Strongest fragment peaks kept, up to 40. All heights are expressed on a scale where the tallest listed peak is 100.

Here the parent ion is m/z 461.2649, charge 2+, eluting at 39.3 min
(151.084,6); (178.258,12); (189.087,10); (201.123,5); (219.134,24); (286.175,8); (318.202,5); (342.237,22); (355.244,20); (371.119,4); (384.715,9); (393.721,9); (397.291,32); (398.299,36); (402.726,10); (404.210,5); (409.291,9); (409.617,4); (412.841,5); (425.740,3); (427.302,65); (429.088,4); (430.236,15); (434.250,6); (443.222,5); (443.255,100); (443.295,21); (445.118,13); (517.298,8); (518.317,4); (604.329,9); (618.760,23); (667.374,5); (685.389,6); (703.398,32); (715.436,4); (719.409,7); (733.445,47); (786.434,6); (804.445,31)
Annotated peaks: y2 at 219.134; y3 at 318.202; y5 at 518.317; y7 at 733.445; b2 at 189.087; b4 at 404.210; b5 at 517.298; b6 at 604.329; b7 at 703.398; b8 at 804.445; b8++ at 402.726; y2-H2O at 201.123; y7-H2O at 715.436; b7-H2O at 685.389; b8-H2O at 786.434; b8-H2O++ at 393.721
Suggested sequence: STSKISVTV (0.99)
Calculated mass: 920.5179 Da
Precursor error: -2.8 ppm
Matched intensity: 33%
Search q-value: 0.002
Organism: Homo sapiens
Order taken from the database: S1-T2, S3-K4

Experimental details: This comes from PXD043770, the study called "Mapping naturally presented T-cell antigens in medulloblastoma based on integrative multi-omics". The analysed material came from Homo sapiens. Experimental condition: material: brain tumor tissue; clinical group: medulloblastoma; extract: HLA class I immunoprecipitation (W6/32). Prep note: protease digestion skipped. Acquired on Orbitrap Fusion Lumos with CID.